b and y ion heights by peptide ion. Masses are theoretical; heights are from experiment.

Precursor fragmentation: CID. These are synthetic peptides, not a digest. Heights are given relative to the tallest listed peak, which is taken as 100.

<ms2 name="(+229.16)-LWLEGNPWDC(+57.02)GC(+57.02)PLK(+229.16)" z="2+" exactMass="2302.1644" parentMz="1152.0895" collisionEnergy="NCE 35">
<ions>
<peak mass_to_charge="343.254" height="5" annotation="b1+"/>
<peak mass_to_charge="376.276" height="22" annotation="y1+"/>
<peak mass_to_charge="489.360" height="3" annotation="y2+"/>
<peak mass_to_charge="529.334" height="16" annotation="b2+"/>
<peak mass_to_charge="586.413" height="39" annotation="y3+"/>
<peak mass_to_charge="642.418" height="21" annotation="b3+"/>
<peak mass_to_charge="681.331" height="1" annotation="y9++"/>
<peak mass_to_charge="746.443" height="5" annotation="y4+"/>
<peak mass_to_charge="771.460" height="39" annotation="b4+"/>
<peak mass_to_charge="803.465" height="14" annotation="y5+"/>
<peak mass_to_charge="828.482" height="16" annotation="b5+"/>
<peak mass_to_charge="831.384" height="3" annotation="y12++"/>
<peak mass_to_charge="887.926" height="1" annotation="y13++"/>
<peak mass_to_charge="942.525" height="82" annotation="b6+"/>
<peak mass_to_charge="963.495" height="100" annotation="y6+"/>
<peak mass_to_charge="980.966" height="4" annotation="y14++"/>
<peak mass_to_charge="1039.577" height="6" annotation="b7+"/>
<peak mass_to_charge="1078.522" height="24" annotation="y7+"/>
<peak mass_to_charge="1225.657" height="10" annotation="b8+"/>
<peak mass_to_charge="1264.602" height="6" annotation="y8+"/>
<peak mass_to_charge="1340.684" height="80" annotation="b9+"/>
<peak mass_to_charge="1361.654" height="92" annotation="y9+"/>
<peak mass_to_charge="1475.697" height="14" annotation="y10+"/>
<peak mass_to_charge="1500.714" height="10" annotation="b10+"/>
<peak mass_to_charge="1532.719" height="45" annotation="y11+"/>
<peak mass_to_charge="1557.736" height="7" annotation="b11+"/>
<peak mass_to_charge="1661.761" height="23" annotation="y12+"/>
<peak mass_to_charge="1717.766" height="21" annotation="b12+"/>
<peak mass_to_charge="1774.845" height="13" annotation="y13+"/>
<peak mass_to_charge="1814.819" height="3" annotation="b13+"/>
<peak mass_to_charge="1927.903" height="12" annotation="b14+"/>
<peak mass_to_charge="1960.925" height="12" annotation="y14+"/>
</ions>
</ms2>

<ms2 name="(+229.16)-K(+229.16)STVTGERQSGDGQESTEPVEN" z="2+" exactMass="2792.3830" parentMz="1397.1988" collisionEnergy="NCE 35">
<ions>
<peak mass_to_charge="458.225" height="3" annotation="y4+"/>
<peak mass_to_charge="587.267" height="3" annotation="y5+"/>
<peak mass_to_charge="674.460" height="1" annotation="b2+"/>
<peak mass_to_charge="775.347" height="6" annotation="y7+"/>
<peak mass_to_charge="852.968" height="23" annotation="b12++"/>
<peak mass_to_charge="874.576" height="2" annotation="b4+"/>
<peak mass_to_charge="904.389" height="1" annotation="y8+"/>
<peak mass_to_charge="945.508" height="7" annotation="b14++"/>
<peak mass_to_charge="975.624" height="3" annotation="b5+"/>
<peak mass_to_charge="1010.029" height="29" annotation="b15++"/>
<peak mass_to_charge="1032.645" height="4" annotation="b6+"/>
<peak mass_to_charge="1053.545" height="5" annotation="b16++"/>
<peak mass_to_charge="1089.469" height="11" annotation="y10+"/>
<peak mass_to_charge="1161.688" height="22" annotation="b7+"/>
<peak mass_to_charge="1168.590" height="57" annotation="b18++"/>
<peak mass_to_charge="1217.117" height="6" annotation="b19++"/>
<peak mass_to_charge="1261.518" height="3" annotation="y12+"/>
<peak mass_to_charge="1266.651" height="13" annotation="b20++"/>
<peak mass_to_charge="1317.789" height="3" annotation="b8+"/>
<peak mass_to_charge="1331.172" height="28" annotation="b21++"/>
<peak mass_to_charge="1348.550" height="21" annotation="y13+"/>
<peak mass_to_charge="1445.848" height="8" annotation="b9+"/>
<peak mass_to_charge="1532.880" height="2" annotation="b10+"/>
<peak mass_to_charge="1589.901" height="2" annotation="b11+"/>
<peak mass_to_charge="1632.710" height="4" annotation="y15+"/>
<peak mass_to_charge="1704.928" height="100" annotation="b12+"/>
<peak mass_to_charge="1818.774" height="4" annotation="y17+"/>
<peak mass_to_charge="1890.008" height="4" annotation="b14+"/>
</ions>
</ms2>

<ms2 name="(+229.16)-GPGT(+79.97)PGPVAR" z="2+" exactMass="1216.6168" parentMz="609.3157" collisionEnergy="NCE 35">
<ions>
<peak mass_to_charge="287.192" height="2" annotation="b1+"/>
<peak mass_to_charge="442.277" height="5" annotation="y4+"/>
<peak mass_to_charge="466.223" height="1" annotation="y9++"/>
<peak mass_to_charge="499.299" height="1" annotation="y5+"/>
<peak mass_to_charge="596.352" height="100" annotation="y6+"/>
<peak mass_to_charge="622.280" height="3" annotation="b4+"/>
<peak mass_to_charge="776.354" height="3" annotation="b6+"/>
<peak mass_to_charge="777.365" height="1" annotation="y7+"/>
<peak mass_to_charge="931.440" height="1" annotation="y9+"/>
<peak mass_to_charge="972.475" height="1" annotation="b8+"/>
<peak mass_to_charge="1043.512" height="2" annotation="b9+"/>
</ions>
</ms2>

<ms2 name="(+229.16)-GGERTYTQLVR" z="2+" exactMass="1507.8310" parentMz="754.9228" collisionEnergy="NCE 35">
<ions>
<peak mass_to_charge="274.187" height="6" annotation="y2+"/>
<peak mass_to_charge="287.192" height="6" annotation="b1+"/>
<peak mass_to_charge="344.213" height="6" annotation="b2+"/>
<peak mass_to_charge="440.748" height="12" annotation="y7++"/>
<peak mass_to_charge="447.238" height="6" annotation="b6++"/>
<peak mass_to_charge="473.256" height="35" annotation="b3+"/>
<peak mass_to_charge="515.330" height="6" annotation="y4+"/>
<peak mass_to_charge="518.799" height="29" annotation="y8++"/>
<peak mass_to_charge="561.791" height="47" annotation="b8++"/>
<peak mass_to_charge="583.320" height="6" annotation="y9++"/>
<peak mass_to_charge="616.378" height="12" annotation="y5+"/>
<peak mass_to_charge="618.333" height="71" annotation="b9++"/>
<peak mass_to_charge="629.357" height="18" annotation="b4+"/>
<peak mass_to_charge="667.867" height="100" annotation="b10++"/>
<peak mass_to_charge="730.405" height="24" annotation="b5+"/>
<peak mass_to_charge="779.441" height="18" annotation="y6+"/>
<peak mass_to_charge="880.489" height="29" annotation="y7+"/>
<peak mass_to_charge="893.468" height="6" annotation="b6+"/>
<peak mass_to_charge="994.516" height="12" annotation="b7+"/>
<peak mass_to_charge="1036.590" height="18" annotation="y8+"/>
<peak mass_to_charge="1122.574" height="6" annotation="b8+"/>
<peak mass_to_charge="1235.658" height="12" annotation="b9+"/>
<peak mass_to_charge="1334.727" height="76" annotation="b10+"/>
</ions>
</ms2>